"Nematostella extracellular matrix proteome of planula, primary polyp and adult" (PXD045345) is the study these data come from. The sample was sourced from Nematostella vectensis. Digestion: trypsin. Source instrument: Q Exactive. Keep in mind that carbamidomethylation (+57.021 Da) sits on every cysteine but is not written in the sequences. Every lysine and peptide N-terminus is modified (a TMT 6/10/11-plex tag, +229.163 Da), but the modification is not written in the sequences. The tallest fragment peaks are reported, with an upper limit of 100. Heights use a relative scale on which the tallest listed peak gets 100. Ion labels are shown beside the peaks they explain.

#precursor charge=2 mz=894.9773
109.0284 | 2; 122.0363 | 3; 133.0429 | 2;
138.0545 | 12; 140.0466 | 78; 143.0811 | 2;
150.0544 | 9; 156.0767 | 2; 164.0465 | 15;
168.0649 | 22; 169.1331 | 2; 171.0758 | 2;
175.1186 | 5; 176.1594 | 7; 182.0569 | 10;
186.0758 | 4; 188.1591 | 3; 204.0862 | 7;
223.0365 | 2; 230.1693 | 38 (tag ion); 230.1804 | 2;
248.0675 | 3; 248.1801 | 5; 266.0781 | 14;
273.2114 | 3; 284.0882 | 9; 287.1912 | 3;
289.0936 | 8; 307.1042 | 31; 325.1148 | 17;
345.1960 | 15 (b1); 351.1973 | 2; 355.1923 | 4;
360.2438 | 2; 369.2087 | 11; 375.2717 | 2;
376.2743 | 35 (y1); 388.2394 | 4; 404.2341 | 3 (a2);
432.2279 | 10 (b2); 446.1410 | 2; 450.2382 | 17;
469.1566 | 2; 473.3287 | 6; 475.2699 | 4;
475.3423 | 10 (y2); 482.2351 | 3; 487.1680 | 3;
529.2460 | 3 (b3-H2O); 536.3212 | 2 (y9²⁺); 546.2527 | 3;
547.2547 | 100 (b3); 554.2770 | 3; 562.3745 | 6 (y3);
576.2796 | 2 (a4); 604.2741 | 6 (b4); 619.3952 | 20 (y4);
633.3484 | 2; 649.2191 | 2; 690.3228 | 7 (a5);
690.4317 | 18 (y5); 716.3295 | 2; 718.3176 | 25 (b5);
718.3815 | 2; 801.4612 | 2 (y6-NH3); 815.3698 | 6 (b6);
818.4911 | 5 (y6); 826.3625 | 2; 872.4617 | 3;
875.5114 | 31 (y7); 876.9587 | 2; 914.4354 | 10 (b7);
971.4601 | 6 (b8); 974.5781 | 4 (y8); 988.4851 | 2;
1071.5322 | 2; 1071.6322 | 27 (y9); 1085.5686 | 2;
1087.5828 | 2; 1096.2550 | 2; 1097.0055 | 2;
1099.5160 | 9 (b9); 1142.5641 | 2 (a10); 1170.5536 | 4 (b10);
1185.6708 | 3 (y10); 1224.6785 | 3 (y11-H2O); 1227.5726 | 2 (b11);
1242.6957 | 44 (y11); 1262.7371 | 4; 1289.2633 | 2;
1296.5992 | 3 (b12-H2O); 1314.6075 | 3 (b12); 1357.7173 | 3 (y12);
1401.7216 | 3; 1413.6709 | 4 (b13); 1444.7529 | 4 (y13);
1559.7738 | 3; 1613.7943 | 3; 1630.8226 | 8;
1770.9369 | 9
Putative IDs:
#1 DSN(deam)GNPVGQAGSVK 99%
Molecular formula: C69[13C]8H127N19[15N]2O27
Monoisotopic mass: 1787.9419 Da
Explained intensity: 54%
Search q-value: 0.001
Protein: Uncharacterized protein (NEMVEDRAFT_v1g246686, A7SQ27)
Organism: Nematostella vectensis
Residues whose order the peaks leave open: none